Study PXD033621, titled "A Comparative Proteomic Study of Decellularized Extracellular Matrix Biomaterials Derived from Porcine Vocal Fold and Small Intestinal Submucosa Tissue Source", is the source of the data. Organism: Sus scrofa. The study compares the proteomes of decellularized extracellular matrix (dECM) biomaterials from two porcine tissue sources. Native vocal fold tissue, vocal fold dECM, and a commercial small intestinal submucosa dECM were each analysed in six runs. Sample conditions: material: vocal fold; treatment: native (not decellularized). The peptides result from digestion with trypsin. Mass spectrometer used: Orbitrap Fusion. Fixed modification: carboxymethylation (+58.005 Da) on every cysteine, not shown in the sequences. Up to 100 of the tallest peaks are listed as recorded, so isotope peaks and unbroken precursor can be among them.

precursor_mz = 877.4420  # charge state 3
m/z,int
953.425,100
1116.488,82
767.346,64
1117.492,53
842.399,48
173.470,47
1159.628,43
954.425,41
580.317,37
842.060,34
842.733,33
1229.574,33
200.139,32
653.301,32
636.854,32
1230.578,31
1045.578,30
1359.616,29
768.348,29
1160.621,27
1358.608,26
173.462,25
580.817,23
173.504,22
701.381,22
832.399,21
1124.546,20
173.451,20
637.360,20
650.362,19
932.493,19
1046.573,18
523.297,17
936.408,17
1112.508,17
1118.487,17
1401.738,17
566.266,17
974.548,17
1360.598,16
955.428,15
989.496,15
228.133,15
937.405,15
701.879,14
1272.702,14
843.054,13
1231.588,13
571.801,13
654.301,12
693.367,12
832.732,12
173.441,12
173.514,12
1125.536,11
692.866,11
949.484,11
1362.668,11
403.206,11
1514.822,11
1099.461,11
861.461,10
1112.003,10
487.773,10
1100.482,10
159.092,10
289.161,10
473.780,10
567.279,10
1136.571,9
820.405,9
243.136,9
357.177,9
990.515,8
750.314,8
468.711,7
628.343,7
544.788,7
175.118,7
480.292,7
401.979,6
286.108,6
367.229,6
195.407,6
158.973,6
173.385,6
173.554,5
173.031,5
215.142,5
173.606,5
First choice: NIITHAPNLANIELYWNSYNNR 99%
PTMs: none
Formula: C118H176N34O35
Theoretical neutral mass: 2629.3037 Da
Backbone bonds with an ion: 16 of 21
Measured neutral mass: 2629.304 Da
Residues whose order the peaks leave open: N1-I2, I3-A6, P7-N8
Assigned peaks:
175.12  y1 +R
289.16  y2 +N
403.21  y3 +N
566.27  y4 +Y
653.30  y5 +S
767.35  y6 +N
953.43  y7 +W
1116.49  y8 +Y
1229.57  y9 +L
1358.61  y10 +E
228.13  b2 +NI
650.36  b6
861.46  b8 +PN
974.55  b9 +L
487.77  b9²⁺
1045.58  b10 +A
523.30  b10²⁺
1159.63  b11 +N
580.32  b11²⁺
1272.70  b12 +I
636.85  b12²⁺
1401.74  b13 +E
701.38  b13²⁺
1514.82  b14 +L
932.49  b16²⁺ +YW
989.50  b17²⁺ +N
750.31  y6-NH3
936.41  y7-NH3
468.71  y7-NH3²⁺
1099.46  y8-NH3
1136.57  y19-H2O²⁺
571.80  b11-NH3²⁺
628.34  b12-NH3²⁺
692.87  b13-NH3²⁺
200.14  a2
243.14  int. IE
357.18  int. NIE
159.09  imm W
580.82  b11²⁺ isotope
637.36  b12²⁺ isotope
654.30  y5 isotope
693.37  b13-NH3²⁺ isotope
701.88  b13²⁺ isotope
768.35  y6 isotope
937.41  y7-NH3 isotope
954.43  y7 isotope
955.43  y7 2nd isotope
1046.57  b10 isotope
1117.49  y8 isotope
1118.49  y8 2nd isotope
1230.58  y9 isotope
1231.59  y9 2nd isotope
1359.62  y10 isotope